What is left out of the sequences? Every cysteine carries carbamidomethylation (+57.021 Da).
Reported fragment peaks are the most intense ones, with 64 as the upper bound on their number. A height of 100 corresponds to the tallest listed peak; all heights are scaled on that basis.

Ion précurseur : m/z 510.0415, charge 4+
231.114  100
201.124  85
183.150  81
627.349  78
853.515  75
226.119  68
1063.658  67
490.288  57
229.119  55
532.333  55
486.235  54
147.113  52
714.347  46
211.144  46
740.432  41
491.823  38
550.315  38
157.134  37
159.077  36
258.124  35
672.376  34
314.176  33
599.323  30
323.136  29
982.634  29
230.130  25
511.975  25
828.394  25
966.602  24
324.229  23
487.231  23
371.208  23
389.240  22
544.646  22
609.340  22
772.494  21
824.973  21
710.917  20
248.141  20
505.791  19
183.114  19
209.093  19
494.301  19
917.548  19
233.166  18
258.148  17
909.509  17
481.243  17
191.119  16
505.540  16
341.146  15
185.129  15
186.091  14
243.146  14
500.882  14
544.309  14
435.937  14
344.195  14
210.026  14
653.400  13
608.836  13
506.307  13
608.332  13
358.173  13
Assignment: QFLDLDNKPILIHTLEK - 70% / QFLDIDNKPILIHTIEK - 25%
I/L variants: identical fragment masses.
Measured neutral mass: 2036.137 Da
Matched peaks (top candidate):
147.11	y1 +K
389.24	y3 +LE
490.29	y4 +T
627.35	y5 +H
314.18	y5²⁺
740.43	y6 +I
853.52	y7 +L
966.60	y8 +I
1063.66	y9 +P
532.33	y9²⁺
653.40	y11²⁺ +NK
435.94	y11³⁺
710.92	y12²⁺ +D
511.98	y13³⁺ +L
550.32	b14³⁺
258.15	y2-H2O
609.34	y5-H2O
258.12	b2-H2O
371.21	b3-H2O
486.24	b4-H2O
599.32	b5-H2O
714.35	b6-H2O
828.39	b7-H2O
248.14	a2
505.54	parent-H2O⁴⁺
505.79	parent-NH3⁴⁺
183.15	int(PI-CO)
201.12	int(LD-CO)
211.14	int(PI)
229.12	int(LD)
243.15	int(NK)
324.23	int(PIL)
358.17	int(DNK)
481.24	int(HTLE)

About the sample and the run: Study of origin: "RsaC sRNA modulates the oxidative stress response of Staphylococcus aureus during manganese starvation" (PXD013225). Taxonomy: Staphylococcus aureus. Digestion: trypsin.